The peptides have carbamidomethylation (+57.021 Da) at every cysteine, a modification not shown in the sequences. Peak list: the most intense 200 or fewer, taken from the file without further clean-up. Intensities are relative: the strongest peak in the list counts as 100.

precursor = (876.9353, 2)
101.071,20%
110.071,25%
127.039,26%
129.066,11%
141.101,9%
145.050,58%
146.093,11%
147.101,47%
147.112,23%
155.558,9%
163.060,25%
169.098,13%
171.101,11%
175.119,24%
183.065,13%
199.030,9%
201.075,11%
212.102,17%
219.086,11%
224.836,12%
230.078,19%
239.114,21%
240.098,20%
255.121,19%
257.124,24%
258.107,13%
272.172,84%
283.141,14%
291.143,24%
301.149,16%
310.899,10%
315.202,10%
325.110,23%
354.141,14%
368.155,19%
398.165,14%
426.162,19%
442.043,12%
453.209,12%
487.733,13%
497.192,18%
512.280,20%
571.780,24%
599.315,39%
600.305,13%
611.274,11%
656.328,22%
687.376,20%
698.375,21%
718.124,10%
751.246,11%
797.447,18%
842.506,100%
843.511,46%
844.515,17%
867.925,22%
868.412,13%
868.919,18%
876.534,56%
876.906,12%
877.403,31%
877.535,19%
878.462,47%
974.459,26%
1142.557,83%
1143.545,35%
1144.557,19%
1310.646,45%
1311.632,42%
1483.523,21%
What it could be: {"QQQEQQWVVSHEVK": "fairly high, 90%"}
Elemental formula: C76H117N23O25
Bond coverage: 6 of 13
Protein match: Uncharacterized protein (CHLRE_03g161550v5, A8IFZ1)
Residues: 449-462
Measured neutral mass: 1751.856 Da
Peaks accounted for: 101.071 (a1), 110.071 (imm H), 147.112 (y1), 239.114 (b2-H2O), 240.098 (b2-NH3), 257.124 (b2), 354.141 (internal SHE), 368.155 (b3-NH3), 453.209 (internal VSHE), 497.192 (b4-NH3), 512.280 (y4), 599.315 (y5), 698.375 (y6), 797.447 (y7), 867.925 (parent-H2O^2), 868.412 (parent-NH3^2), 868.919 (parent-NH3^2+i)

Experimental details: The sample was sourced from Chlamydomonas reinhardtii. Cilia isolated by pH shock deciliation and sucrose gradient; RIPA lysis, acetone precipitation, reduction/alkylation, trypsin digestion in SDC; nano-LC C18 (EASY-nLC1200) on Q Exactive HF-X, DDA top 20 HCD; label-free quantification. The sample: strain: 21gr (CC-1690, mt+); genotype: wild type; material: cilia. Protease for the digest: trypsin. Precursors were fragmented using HCD.